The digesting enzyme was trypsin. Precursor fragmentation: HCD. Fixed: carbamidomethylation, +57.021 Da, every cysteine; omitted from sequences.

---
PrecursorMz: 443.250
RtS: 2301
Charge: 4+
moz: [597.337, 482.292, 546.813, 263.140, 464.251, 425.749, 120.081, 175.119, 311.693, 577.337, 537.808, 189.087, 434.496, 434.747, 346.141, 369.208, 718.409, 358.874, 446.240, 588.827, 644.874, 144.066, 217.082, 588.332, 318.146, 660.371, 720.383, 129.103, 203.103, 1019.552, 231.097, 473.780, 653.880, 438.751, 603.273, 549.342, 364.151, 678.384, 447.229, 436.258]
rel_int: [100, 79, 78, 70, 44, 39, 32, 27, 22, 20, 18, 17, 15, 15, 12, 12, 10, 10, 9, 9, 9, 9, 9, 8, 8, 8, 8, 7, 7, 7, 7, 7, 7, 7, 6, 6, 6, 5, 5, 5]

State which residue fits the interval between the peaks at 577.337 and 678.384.
With a residue mass of 101.048, threonine (T) matches the gap of 101.047.

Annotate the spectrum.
{"imm(F)": 120.081, "y1": 175.119, "TS internal": 189.087, "TE-CO internal": 203.103, "TE internal": 231.097, "y4 2+": 311.693, "y5 2+": 369.208, "y6 2+": 425.749, "y10 3+": 436.258, "precursor-H2O 4+": 438.751, "b4-H2O": 446.240, "b4-NH3": 447.229, "b4": 464.251, "y7-NH3 2+": 473.780, "y7 2+": 482.292, "y8-H2O 2+": 537.808, "y8 2+": 546.813, "a5": 549.342, "b5": 577.337, "y9-H2O 2+": 588.332, "y9-NH3 2+": 588.827, "y9 2+": 597.337, "y10-H2O 2+": 644.874, "y10 2+": 653.880, "b6-H2O": 660.371, "b6": 678.384, "y11-H2O 2+": 718.409, "y5-NH3": 720.383}

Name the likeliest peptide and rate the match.
#1 KTSFLTELIDRYKR (prob. 90%)